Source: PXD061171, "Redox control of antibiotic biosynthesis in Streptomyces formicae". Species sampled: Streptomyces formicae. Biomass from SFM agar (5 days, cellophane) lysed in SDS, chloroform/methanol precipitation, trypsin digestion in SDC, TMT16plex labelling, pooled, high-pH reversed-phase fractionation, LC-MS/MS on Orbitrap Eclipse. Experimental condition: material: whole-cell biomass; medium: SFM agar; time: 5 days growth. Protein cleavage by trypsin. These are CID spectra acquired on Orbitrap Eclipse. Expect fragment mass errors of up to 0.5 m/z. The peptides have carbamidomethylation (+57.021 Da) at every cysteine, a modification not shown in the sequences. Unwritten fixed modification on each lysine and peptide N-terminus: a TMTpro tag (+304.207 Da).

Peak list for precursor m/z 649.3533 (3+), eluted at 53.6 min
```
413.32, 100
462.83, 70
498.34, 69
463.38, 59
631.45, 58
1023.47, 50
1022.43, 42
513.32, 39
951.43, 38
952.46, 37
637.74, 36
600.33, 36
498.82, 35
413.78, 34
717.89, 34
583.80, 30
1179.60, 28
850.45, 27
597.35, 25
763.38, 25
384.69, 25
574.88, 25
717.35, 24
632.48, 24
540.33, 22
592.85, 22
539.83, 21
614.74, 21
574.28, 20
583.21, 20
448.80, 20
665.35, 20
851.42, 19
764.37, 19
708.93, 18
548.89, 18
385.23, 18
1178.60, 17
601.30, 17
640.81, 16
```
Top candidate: LAAAHGVATSYSPSPGR [0.99]
Mods: only the fixed ones | Formula: C79[13C]7H137N23[15N]2O26 | Monoisotopic mass: 1945.0342 Da | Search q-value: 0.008 | Measured neutral mass: 1945.038 Da
Fragment matches: b5++ = 384.69, b6++ = 413.32, b7++ = 462.83, b8++ = 498.34, y5 = 513.32, b9-H2O++ = 539.83, b9++ = 548.89, y6-NH3 or b10-H2O++ = 583.21, y6 = 600.33, y6 M+1 = 601.30, b4 = 631.45, b4 M+1 = 632.48, b12++ = 717.35, y7 = 763.38, y8 = 850.45, y8 M+1 = 851.42, y9 = 951.43, y10 = 1022.43, y12 = 1178.60